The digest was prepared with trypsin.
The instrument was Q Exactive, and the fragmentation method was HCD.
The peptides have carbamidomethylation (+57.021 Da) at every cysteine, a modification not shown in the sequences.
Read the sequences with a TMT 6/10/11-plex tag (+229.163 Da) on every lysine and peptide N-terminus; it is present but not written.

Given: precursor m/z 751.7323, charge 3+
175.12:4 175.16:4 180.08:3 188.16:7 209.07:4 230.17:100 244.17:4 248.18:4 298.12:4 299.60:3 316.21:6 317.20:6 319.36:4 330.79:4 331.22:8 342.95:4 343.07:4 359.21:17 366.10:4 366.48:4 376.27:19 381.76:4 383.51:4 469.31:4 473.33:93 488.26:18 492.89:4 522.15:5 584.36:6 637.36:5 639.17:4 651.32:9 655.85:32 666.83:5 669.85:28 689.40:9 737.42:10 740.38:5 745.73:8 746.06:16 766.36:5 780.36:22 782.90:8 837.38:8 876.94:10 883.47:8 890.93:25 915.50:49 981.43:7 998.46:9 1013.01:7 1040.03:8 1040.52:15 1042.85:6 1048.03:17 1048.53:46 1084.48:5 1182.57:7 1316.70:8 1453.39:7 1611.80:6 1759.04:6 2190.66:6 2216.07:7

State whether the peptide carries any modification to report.
Negative.

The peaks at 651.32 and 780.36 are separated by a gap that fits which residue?
Gap 129.04: glutamate (E), residue mass 129.04.

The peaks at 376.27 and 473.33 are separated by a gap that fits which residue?
gap=97.06; residue=proline (P); residue mass=97.05

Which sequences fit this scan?
EEYEGSGKPESEPK (0.99)

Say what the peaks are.
376.27 is y(1), 473.33 is y(2), 689.40 is y(4), 915.50 is y(6), 737.42 is y(10)^2, 883.47 is y(12)^2, 359.21 is b(1), 488.26 is b(2), 651.32 is b(3), 780.36 is b(4), 837.38 is b(5), 981.43 is b(7), 669.85 is b(8)^2, 782.90 is b(10)^2, 890.93 is b(12)^2, 584.36 is y(3)-H2O, 331.22 is a(1), 745.73 is prec-H2O^3, 746.06 is prec-NH3^3, 230.17 is cleaved tag